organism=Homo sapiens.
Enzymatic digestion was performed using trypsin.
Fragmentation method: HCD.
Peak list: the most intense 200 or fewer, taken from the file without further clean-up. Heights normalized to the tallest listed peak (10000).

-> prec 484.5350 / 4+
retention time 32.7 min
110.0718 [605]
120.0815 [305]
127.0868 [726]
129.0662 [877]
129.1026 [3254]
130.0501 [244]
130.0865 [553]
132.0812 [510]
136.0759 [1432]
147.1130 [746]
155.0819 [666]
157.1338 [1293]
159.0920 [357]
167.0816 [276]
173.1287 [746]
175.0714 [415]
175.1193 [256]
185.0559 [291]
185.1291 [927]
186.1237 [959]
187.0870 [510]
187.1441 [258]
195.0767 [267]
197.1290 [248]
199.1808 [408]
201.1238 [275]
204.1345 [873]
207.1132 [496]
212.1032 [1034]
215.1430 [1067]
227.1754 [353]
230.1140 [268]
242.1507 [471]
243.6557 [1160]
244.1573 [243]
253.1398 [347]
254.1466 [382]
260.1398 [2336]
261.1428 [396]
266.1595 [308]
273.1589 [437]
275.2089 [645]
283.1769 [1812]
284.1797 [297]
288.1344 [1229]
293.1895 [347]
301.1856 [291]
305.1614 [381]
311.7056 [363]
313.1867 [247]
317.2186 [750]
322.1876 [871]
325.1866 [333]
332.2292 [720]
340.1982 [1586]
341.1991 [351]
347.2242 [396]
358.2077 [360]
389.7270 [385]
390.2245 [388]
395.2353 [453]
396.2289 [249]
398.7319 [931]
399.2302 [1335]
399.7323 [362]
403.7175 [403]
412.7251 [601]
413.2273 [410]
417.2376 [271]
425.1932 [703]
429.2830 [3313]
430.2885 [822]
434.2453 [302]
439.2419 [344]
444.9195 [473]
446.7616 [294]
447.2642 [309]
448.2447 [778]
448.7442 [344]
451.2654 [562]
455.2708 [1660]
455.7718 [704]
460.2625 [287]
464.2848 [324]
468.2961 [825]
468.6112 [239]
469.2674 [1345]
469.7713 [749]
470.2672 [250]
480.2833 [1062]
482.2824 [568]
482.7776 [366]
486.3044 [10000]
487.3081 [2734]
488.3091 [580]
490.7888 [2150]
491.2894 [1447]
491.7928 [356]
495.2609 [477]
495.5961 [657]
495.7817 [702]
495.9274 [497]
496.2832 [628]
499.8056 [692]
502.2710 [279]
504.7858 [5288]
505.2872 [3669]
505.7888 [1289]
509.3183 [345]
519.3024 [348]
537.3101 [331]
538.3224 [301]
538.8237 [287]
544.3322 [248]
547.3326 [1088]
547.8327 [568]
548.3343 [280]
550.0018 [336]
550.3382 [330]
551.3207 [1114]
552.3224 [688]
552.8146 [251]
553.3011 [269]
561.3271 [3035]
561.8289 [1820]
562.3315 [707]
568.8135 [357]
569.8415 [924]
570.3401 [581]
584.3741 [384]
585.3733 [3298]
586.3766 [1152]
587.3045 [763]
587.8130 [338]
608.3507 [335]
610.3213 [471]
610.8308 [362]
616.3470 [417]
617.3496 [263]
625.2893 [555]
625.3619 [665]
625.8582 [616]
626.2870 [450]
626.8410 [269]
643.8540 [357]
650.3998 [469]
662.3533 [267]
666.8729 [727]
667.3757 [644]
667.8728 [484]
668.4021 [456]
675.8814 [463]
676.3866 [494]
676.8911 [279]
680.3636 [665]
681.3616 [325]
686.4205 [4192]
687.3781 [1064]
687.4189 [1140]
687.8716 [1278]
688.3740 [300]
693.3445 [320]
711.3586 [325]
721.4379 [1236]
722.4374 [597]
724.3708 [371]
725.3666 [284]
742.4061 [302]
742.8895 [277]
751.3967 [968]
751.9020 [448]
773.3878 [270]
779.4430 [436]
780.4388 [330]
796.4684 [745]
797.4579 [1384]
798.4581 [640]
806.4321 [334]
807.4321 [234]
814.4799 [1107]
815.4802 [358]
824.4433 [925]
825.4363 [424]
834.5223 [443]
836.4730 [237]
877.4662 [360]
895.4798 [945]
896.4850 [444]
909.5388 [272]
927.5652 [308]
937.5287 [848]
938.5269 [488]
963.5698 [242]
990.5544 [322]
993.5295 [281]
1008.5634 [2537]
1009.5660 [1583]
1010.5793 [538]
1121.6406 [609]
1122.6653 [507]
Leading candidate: TWHKGTLIAIQTVGPGKK (0.99)
Mods: none
Formula: C89H147N25O23
Calculated mass: 1934.1102 Da
Cleavages seen: 14 of 17
Annotation: 147.1130 is y1, 275.2089 is y2, 332.2292 is y3, 429.2830 is y4, 215.1430 is y4++, 486.3044 is y5, 243.6557 is y5++, 585.3733 is y6, 293.1895 is y6++, 686.4205 is y7, 814.4799 is y8, 927.5652 is y9, 464.2848 is y9++, 499.8056 is y10++, 550.0018 is y16+++, 288.1344 is b2, 425.1932 is b3, 711.3586 is b6, 824.4433 is b7, 412.7251 is b7++, 937.5287 is b8, 469.2674 is b8++, 1008.5634 is b9, 504.7858 is b9++, 1121.6406 is b10, 561.3271 is b10++, 625.3619 is b11++, 417.2376 is b11+++, 675.8814 is b12++, 129.1026 is y1-H2O, 130.0865 is y1-NH3, 796.4684 is y8-H2O, 797.4579 is y8-NH3, 399.2302 is y8-NH3++, 693.3445 is b6-H2O, 806.4321 is b7-H2O, 403.7175 is b7-H2O++, 460.2625 is b8-H2O++, 990.5544 is b9-H2O, 495.7817 is b9-H2O++, 552.8146 is b10-NH3++, 616.3470 is b11-H2O++, 666.8729 is b12-H2O++, 260.1398 is a2, 480.2833 is precursor-NH3++++, 127.0868 is internal GP-CO, 155.0819 is internal GP, 157.1338 is internal IA-CO, 173.1287 is internal TV-CO, 185.1291 is internal IA, 186.1237 is internal KG, 199.1808 is internal LI-CO, 201.1238 is internal TV, 212.1032 is internal GPG, 227.1754 is internal LI, 230.1140 is internal QT, 242.1507 is internal IQ, 266.1595 is internal HK, 283.1769 is internal PGK, 313.1867 is internal AIQ, 340.1982 is internal GPGK, 110.0718 is H immonium, 159.0920 is W immonium, 244.1573 is y5++ 13C, 261.1428 is a2 13C, 284.1797 is internal PGK 13C, 341.1991 is internal GPGK 13C, 399.7323 is y8-NH3++ 13C, 413.2273 is b7++ 13C, 430.2885 is y4 13C, 469.7713 is b8++ 13C, 487.3081 is y5 13C, 488.3091 is y5 13C2, 496.2832 is b9-H2O++ 13C, 505.2872 is b9++ 13C, 505.7888 is b9++ 13C2, 550.3382 is y16+++ 13C, 561.8289 is b10++ 13C, 562.3315 is b10++ 13C2, 586.3766 is y6 13C, 625.8582 is b11++ 13C, 667.3757 is b12-H2O++ 13C, 667.8728 is b12-H2O++ 13C2, 676.3866 is b12++ 13C, 676.8911 is b12++ 13C2, 687.4189 is y7 13C, 798.4581 is y8-NH3 13C, 807.4321 is b7-H2O 13C, 815.4802 is y8 13C, 938.5269 is b8 13C, 1009.5660 is b9 13C